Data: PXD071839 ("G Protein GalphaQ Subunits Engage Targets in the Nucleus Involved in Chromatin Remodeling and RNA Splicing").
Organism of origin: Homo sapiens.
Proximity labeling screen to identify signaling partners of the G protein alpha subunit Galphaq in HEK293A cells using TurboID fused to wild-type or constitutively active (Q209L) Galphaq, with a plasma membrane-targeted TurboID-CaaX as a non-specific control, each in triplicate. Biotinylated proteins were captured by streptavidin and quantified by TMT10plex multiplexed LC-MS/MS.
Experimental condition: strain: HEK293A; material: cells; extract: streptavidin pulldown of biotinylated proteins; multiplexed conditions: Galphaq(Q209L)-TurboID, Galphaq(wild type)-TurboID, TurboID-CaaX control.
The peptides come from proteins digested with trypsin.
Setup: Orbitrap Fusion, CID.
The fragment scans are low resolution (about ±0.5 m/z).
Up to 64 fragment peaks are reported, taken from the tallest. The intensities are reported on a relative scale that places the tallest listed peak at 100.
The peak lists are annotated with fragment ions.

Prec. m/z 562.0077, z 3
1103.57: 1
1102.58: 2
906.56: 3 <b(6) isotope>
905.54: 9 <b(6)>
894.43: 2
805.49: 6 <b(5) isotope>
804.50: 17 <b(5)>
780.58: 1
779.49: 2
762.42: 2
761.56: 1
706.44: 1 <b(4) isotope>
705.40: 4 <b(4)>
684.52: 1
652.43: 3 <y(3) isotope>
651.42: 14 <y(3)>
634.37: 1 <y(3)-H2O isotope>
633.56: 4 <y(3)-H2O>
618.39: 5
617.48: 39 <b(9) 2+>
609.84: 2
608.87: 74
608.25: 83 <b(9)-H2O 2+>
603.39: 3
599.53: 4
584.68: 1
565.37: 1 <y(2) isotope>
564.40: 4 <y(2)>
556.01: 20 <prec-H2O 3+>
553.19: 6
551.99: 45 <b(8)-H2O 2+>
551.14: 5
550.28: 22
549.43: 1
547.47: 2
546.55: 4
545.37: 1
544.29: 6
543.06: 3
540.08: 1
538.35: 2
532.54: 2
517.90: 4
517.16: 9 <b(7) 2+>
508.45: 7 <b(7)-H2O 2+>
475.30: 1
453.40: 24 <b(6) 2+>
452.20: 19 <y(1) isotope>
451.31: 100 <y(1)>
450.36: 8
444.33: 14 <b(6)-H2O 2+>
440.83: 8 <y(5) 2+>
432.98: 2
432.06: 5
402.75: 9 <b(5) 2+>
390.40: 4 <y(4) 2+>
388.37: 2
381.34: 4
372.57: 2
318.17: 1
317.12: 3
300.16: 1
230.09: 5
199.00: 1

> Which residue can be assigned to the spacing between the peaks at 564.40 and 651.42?
The gap amounts to 87.02; the matching residue is serine (S) at residue mass 87.03.

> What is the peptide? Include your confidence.
(tmtpro)-GLTEVTQSLK(tmtpro) (prob. 0.99)

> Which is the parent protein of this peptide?
Tax1-binding protein 1 (TAX1BP1, Q86VP1), residues 205 to 214.

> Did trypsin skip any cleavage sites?
No missed sites.

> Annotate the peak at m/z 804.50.
Peak at m/z 804.50, assigned b(5): the first 5 residues (GLTEV), charge 1+.

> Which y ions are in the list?
y1, y2, y3, y4 and y5.